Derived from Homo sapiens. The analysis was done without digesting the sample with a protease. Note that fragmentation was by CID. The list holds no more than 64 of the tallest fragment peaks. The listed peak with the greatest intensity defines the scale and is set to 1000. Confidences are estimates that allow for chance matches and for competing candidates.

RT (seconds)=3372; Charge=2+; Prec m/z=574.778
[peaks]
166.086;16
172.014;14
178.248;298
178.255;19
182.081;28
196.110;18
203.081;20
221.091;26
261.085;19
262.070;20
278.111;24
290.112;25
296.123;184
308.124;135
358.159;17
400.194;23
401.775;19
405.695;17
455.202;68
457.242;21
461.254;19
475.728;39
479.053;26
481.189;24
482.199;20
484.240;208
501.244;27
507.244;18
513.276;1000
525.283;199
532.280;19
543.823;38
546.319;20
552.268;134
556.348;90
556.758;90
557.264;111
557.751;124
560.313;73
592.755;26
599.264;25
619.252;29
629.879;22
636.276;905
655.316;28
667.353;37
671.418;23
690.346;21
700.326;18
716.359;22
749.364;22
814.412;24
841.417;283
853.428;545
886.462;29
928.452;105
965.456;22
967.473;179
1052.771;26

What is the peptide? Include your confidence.
  RENLPGWNY (99%)

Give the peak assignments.
513.276 b4 | 636.276 y5 | 853.428 b7 | 484.240 b8^2 | 296.123 y2 | 967.473 b8 | 455.202 int. PGWN | 475.728 b8-17^2 | 667.353 b6 | 619.252 y5-17 | 182.081 y1 | 278.111 y2-18 | 400.194 b3 | 749.364 y6 | 482.199 y3

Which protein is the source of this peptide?
Signal transducer and activator of transcription 5A (STAT5A, P42229), residues 560 to 568.

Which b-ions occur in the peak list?
b3, b4, b6, b7 and b8.